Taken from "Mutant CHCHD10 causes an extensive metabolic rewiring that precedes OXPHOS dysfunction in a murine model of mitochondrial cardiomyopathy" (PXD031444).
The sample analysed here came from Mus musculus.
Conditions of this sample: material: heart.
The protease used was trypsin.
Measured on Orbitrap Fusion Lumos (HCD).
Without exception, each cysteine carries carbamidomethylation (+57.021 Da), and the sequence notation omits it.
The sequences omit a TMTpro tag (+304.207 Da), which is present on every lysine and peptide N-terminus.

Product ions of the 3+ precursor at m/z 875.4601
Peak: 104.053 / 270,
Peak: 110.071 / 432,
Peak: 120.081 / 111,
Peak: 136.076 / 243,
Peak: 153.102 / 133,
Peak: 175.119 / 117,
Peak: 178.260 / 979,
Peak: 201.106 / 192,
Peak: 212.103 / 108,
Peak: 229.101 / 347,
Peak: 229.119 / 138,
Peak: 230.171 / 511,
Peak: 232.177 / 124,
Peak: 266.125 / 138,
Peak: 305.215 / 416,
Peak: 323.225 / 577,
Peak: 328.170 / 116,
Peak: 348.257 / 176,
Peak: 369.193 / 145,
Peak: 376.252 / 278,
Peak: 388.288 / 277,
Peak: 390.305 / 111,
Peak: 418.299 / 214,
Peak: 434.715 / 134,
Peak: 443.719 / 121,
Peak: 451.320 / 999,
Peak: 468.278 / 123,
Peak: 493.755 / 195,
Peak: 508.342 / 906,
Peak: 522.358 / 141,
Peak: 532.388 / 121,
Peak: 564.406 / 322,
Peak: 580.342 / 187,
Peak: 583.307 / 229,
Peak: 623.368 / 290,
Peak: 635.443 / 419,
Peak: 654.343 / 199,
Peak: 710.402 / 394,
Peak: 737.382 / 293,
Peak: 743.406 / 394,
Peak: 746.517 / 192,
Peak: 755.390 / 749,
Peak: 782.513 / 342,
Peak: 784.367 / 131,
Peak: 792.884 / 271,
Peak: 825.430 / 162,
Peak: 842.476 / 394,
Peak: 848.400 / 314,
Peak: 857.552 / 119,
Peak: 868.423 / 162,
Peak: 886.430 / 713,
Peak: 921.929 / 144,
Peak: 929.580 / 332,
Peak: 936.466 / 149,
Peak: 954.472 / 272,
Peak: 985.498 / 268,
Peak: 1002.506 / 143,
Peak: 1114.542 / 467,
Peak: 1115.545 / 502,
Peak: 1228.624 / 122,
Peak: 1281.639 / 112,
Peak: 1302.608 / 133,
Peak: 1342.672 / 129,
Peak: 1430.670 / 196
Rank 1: AFGYVCGGEGQHQFFAIK
Confidence: 0.99
Modified residues: only the fixed ones; Formula: C109[13C]14H180N26[15N]4O31S; Matched intensity: 34%; Backbone bonds with an ion: 13 of 17; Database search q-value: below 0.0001; Protein's organism: Mus musculus; Precursor neutral mass: 2623.358 Da
What each peak is: 110.071: immonium H, 120.081: immonium F, 136.076: immonium Y, 305.215: cleaved tag, 348.257: a1, 376.252: b1, 451.320: y1, 564.406: y2, 580.342: b3, 635.443: y3, 743.406: b4, 782.513: y4, 784.367: b12^2, 842.476: b5, 848.400: b13^2, 921.929: b14^2, 929.580: y5, 1002.506: b6, 1302.608: b10, 1430.670: b11
Probable second peptide in the scan: YDATMVEINPMVEDSDGK (3+, m/z 874.77): 508.342: y2, 583.307: b2, 623.368: y3, 654.343: b3, 710.402: y4, 755.390: b4, 825.430: y5, 886.430: b5, 954.472: y6, 985.498: b6, 1114.542: b7, 1281.639: y9